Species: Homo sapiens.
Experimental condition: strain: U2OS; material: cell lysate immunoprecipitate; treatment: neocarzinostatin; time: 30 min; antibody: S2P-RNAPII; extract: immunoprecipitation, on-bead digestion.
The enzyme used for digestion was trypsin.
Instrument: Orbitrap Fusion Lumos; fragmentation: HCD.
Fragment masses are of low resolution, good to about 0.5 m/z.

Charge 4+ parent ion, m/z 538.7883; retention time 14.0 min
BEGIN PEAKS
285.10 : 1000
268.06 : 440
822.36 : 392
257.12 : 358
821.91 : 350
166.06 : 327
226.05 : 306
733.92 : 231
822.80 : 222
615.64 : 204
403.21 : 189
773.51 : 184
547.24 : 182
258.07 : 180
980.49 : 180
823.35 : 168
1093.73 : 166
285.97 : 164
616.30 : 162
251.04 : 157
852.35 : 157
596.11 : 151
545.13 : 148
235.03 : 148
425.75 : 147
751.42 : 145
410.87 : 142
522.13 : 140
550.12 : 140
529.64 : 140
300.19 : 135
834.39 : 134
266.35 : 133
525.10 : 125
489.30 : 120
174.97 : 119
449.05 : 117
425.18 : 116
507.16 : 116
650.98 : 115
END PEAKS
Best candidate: FHPKPSDLHLQTGYKVER
How sure: firm, 99%
Molecular formula: C98H150N28O27; Calculated monoisotopic mass: 2151.1225 Da; Error: +0.7 ppm; Backbone bonds with an ion: 11 of 17; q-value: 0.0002; Organism: Homo sapiens; Observed mass: 2151.124 Da; Residues whose order the peaks leave open: F1-H2, P3-K4, S6-L8, G13-Y14, V16-E17
Labelled peaks: 174.97 = y1, 257.12 = a2, 266.35 = y4 2+, 285.10 = b2, 403.21 = y3, 410.87 = y10 3+, 547.24 = y9 2+, 615.64 = y10 2+, 650.98 = b11 2+, 751.42 = y6, 773.51 = y13 2+, 822.36 = y14 2+, 834.39 = y7-H2O, 852.35 = y7, 980.49 = y8